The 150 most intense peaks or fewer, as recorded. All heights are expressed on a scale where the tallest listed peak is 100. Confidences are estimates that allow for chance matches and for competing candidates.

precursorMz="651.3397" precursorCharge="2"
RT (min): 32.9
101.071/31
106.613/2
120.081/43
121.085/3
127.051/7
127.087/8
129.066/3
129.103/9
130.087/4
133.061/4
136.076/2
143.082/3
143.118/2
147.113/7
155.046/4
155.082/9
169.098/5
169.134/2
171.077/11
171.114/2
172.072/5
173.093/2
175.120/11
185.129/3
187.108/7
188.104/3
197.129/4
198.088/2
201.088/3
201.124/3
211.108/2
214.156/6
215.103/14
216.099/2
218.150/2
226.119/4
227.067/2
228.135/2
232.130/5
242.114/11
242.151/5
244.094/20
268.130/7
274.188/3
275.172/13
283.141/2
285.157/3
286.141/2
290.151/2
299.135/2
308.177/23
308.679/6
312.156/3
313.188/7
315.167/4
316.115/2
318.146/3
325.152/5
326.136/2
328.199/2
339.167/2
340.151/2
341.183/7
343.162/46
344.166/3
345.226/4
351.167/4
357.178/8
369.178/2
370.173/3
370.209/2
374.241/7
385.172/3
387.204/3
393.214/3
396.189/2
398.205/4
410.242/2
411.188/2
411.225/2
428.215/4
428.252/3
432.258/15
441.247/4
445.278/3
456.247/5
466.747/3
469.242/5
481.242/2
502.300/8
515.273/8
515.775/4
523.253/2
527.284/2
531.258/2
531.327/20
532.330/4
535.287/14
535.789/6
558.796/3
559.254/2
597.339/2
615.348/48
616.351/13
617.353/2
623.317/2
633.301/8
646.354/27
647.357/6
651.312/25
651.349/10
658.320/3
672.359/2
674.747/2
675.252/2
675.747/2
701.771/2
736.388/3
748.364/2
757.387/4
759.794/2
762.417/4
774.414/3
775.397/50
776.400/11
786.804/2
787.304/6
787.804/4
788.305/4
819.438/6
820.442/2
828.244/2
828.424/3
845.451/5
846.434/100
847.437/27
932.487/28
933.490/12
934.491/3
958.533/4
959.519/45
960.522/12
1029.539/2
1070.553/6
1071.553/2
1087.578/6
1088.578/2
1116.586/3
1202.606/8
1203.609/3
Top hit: VDQLAQ(+0.98)DVSAVR
Confidence: very strong, 99%
Also possible: nothing close
Mods: deamidation on Q6; Molecular formula: C54H92N16O21; Error: +2.0 ppm; Explained intensity: 52%
Labelled peaks:
m/z 846.434: y8
m/z 775.397: y7
m/z 343.162: b3
m/z 959.519: y9
m/z 101.071: imm Q
m/z 847.437: y8 isotope
m/z 646.354: y6
m/z 244.094: internal DQ
m/z 531.327: y5
m/z 432.258: y4
m/z 535.287: y10-H2O²⁺
m/z 215.103: b2
m/z 960.522: y9 isotope
m/z 175.120: y1
m/z 776.400: y7 isotope
m/z 357.178: internal DQL
m/z 1202.606: y11
m/z 313.188: internal QLA
m/z 187.108: a2
m/z 1087.578: y10
m/z 214.156: internal QL-CO
m/z 1070.553: y10-NH3
m/z 535.789: y10-H2O²⁺ isotope
m/z 647.357: y6 isotope
m/z 456.247: b4
m/z 325.152: b3-H2O
m/z 242.151: internal QL
m/z 757.387: y7-H2O
m/z 315.167: a3
m/z 428.215: internal DQLA
m/z 532.330: y5 isotope
m/z 345.226: y3
m/z 185.129: internal LA
m/z 828.424: y8-H2O
m/z 274.188: y2
m/z 428.252: a4
m/z 344.166: b3 isotope
m/z 1203.609: y11 isotope
m/z 201.088: internal AQ(+0.98)
m/z 171.114: internal AV
m/z 1088.578: y10 isotope
m/z 143.118: internal AV-CO
m/z 1071.553: y10-NH3 isotope
m/z 173.093: internal AQ(+0.98)-CO
m/z 316.115: internal AQ(+0.98)D
m/z 527.284: b5
m/z 328.199: y3-NH3
m/z 326.136: b3-NH3
m/z 216.099: internal DQ-CO

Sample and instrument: Proteins were cut into peptides with trypsin. Fragment spectra were generated by HCD and measured on Orbitrap Exploris 480.